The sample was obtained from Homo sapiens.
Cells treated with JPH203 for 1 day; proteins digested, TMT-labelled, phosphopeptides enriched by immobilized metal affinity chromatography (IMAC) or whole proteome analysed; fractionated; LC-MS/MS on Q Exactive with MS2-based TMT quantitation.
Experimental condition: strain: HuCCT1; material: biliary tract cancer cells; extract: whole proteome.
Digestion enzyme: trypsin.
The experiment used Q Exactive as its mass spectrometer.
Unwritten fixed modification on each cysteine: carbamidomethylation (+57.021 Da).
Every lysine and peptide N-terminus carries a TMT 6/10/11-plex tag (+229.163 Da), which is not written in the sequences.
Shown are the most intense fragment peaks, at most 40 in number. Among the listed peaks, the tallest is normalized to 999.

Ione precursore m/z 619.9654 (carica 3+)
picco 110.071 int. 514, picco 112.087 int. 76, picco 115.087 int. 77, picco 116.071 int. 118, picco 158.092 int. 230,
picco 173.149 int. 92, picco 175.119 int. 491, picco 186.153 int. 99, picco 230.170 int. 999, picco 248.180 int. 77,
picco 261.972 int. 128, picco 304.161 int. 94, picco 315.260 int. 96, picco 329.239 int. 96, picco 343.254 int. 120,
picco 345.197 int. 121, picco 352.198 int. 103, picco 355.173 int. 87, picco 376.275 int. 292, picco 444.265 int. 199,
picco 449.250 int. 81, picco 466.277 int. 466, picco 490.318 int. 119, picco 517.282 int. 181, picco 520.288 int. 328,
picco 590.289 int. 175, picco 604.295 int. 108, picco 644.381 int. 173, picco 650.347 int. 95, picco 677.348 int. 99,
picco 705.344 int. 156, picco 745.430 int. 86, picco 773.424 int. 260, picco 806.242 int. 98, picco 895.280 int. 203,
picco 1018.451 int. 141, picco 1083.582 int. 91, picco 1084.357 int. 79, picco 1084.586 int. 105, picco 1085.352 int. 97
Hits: {"LNSN[Deamidated]DEDIHTANER": "tentative", "LN[Deamidated]SNDEDIHTANER": "doubtful"}
The doubt is over which residue is modified.
Precursor neutral mass: 1856.874 Da
Fragment matches for the leading candidate: y(1) at 175.119 | y(2) at 304.161 | y(5) at 590.289 | b(1) at 343.254 | b(7) at 1018.451 | y(1)-NH3 at 158.092 | y(6)-H2O++ at 355.173 | a(1) at 315.260 | int(IHT) at 352.198 | imm H at 110.071 | imm R-NH3 at 112.087 | tag ion at 230.170